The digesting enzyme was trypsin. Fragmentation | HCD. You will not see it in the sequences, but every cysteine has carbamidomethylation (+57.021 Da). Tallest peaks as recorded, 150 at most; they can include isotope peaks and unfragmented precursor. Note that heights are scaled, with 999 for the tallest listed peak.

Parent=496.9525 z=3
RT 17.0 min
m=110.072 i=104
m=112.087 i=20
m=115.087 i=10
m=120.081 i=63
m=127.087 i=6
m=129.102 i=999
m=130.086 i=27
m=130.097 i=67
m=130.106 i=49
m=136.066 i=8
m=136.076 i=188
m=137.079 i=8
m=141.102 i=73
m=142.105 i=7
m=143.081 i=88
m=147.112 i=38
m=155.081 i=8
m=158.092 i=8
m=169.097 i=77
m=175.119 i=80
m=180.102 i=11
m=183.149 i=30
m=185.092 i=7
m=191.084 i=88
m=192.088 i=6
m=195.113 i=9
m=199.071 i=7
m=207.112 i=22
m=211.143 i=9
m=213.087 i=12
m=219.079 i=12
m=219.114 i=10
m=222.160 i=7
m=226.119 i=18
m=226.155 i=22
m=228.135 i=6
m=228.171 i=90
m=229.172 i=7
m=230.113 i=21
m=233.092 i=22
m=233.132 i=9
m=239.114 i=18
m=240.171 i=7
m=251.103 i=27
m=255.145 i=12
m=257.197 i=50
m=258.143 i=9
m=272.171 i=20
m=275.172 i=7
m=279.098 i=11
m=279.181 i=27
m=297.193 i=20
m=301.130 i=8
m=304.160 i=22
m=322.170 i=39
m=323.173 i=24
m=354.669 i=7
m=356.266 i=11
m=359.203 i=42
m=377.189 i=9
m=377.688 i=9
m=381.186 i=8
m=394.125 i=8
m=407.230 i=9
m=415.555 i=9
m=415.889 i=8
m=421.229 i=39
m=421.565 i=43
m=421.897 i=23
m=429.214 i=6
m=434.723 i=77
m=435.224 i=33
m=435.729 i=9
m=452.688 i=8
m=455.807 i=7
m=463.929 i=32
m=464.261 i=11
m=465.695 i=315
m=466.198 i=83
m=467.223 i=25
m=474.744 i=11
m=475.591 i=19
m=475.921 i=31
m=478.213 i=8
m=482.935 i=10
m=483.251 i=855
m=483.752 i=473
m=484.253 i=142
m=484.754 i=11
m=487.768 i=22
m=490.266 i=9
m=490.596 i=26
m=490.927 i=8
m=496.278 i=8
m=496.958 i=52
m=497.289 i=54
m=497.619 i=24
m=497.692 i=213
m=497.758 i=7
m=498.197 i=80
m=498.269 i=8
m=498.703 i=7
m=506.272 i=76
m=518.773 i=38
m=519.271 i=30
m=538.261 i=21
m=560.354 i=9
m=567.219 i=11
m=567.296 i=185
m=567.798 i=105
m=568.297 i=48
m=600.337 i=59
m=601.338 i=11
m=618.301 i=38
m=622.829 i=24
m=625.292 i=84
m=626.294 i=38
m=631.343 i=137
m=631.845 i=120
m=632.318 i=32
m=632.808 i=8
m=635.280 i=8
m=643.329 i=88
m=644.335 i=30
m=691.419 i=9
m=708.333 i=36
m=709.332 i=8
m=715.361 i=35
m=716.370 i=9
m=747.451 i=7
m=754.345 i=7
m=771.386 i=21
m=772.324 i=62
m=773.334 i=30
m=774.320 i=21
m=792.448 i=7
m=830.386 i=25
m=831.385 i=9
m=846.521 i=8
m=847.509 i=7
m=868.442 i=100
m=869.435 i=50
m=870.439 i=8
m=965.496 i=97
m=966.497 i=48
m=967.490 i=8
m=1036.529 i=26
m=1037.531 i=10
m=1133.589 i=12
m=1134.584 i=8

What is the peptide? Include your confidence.
VKKPAPPQHFSPR
Assignment confidence: 0.99
Other candidates: n/a

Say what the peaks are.
H immonium	110.072
R-NH3 immonium	112.087
F immonium	120.081
internal PA-CO	141.102
internal PA-CO iso1	142.105
y1-NH3	158.092
internal PA	169.097
y1	175.119
internal SP	185.092
internal PP	195.113
b2-NH3	211.143
internal PQ	226.119
internal KP	226.155
b2	228.171
b2 iso1	229.172
y2-NH3	255.145
internal KK	257.197
y2	272.171
internal KPA	297.193
y5^2	322.170
internal PPQ	323.173
b3	356.266
y3	359.203
y6-H2O^2	377.189
y6-NH3^2	377.688
y11^3	421.229
y11^3 iso1	421.565
y11^3 iso2	421.897
y7^2	434.723
y7^2 iso1	435.224
y7^2 iso2	435.729
y12^3	463.929
y12^3 iso1	464.261
y8^2	483.251
y8^2 iso1	483.752
y8^2 iso2	484.253
y8^2 iso3	484.754
y4	506.272
y9^2	518.773
y9^2 iso1	519.271
y10^2	567.296
y10^2 iso1	567.798
y10^2 iso2	568.297
b11-H2O^2	600.337
y11-NH3^2	622.829
y11^2	631.343
y11^2 iso1	631.845
y5	643.329
y5 iso1	644.335
y6	771.386
b8	846.521
y7	868.442
y8	965.496
y8 iso1	966.497
y9	1036.529
y9 iso1	1037.531
y10	1133.589
y10 iso1	1134.584